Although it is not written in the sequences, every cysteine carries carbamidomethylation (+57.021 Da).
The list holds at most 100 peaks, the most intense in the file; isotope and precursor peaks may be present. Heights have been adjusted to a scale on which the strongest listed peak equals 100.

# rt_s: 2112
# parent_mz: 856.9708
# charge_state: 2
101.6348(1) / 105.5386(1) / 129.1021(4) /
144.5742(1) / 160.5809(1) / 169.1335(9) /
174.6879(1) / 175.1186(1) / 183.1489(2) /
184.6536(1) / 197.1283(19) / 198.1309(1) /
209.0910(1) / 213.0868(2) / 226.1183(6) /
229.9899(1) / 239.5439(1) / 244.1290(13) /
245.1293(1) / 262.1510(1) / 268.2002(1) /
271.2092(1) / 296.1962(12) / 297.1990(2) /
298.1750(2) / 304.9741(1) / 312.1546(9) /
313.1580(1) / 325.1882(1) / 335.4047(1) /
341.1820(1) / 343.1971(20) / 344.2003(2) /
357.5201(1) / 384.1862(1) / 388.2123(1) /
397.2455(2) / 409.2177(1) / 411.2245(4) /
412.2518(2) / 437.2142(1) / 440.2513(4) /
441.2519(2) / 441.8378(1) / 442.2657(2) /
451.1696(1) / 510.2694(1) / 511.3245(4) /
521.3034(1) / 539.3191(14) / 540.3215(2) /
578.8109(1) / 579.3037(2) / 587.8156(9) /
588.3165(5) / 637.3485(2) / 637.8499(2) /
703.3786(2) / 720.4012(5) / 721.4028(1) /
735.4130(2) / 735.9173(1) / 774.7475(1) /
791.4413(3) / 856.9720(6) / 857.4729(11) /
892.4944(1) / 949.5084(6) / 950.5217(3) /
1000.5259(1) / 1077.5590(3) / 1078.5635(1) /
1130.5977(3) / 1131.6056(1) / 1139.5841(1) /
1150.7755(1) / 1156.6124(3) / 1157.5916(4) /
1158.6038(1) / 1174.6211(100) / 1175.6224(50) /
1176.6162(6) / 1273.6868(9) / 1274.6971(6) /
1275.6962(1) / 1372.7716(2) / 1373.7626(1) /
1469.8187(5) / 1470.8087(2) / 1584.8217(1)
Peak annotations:
175.1186	y1
262.1510	y2
409.2177	y3
510.2694	y4
720.4012	y6
791.4413	y7
892.4944	y8
949.5084	y9
1077.5590	y10
1174.6211	y11
587.8156	y11(2+)
1273.6868	y12
637.3485	y12(2+)
1372.7716	y13
1469.8187	y14
735.4130	y14(2+)
1584.8217	y15
244.1290	b2
341.1820	b3
440.2513	b4
539.3191	b5
411.2245	b8(2+)
703.3786	y6-NH3
1156.6124	y11-H2O
1157.5916	y11-NH3
578.8109	y11-H2O(2+)
579.3037	y11-NH3(2+)
226.1183	b2-H2O
521.3034	b5-H2O
511.3245	a5
856.9720	precursor(2+)
169.1335	PV-CO internal
197.1283	PV internal
213.0868	DP internal
296.1962	PVV internal
312.1546	DPV internal
325.1882	VPQ internal
384.1862	PQGT internal
198.1309	PV internal M+1
297.1990	PVV internal M+1
313.1580	DPV internal M+1
441.2519	b4 M+1
540.3215	b5 M+1
588.3165	y11(2+) M+1
637.8499	y12(2+) M+1
721.4028	y6 M+1
735.9173	y14(2+) M+1
857.4729	precursor(2+) M+1
1078.5635	y10 M+1
1158.6038	y11-NH3 M+1
1175.6224	y11 M+1
1176.6162	y11 M+2
1274.6971	y12 M+1
1275.6962	y12 M+2
Likeliest peptide: KDPVVPQGTAPLTFSR
P(correct): 0.99
Calculated mass: 1711.9257 Da
Precursor mass error: +0.8 ppm
Backbone bonds with an ion: 14 of 15
Observed mass: 1711.927 Da

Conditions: Sample details: run type: standard. The experiment used HCD for fragmentation. Source: synthetic peptides.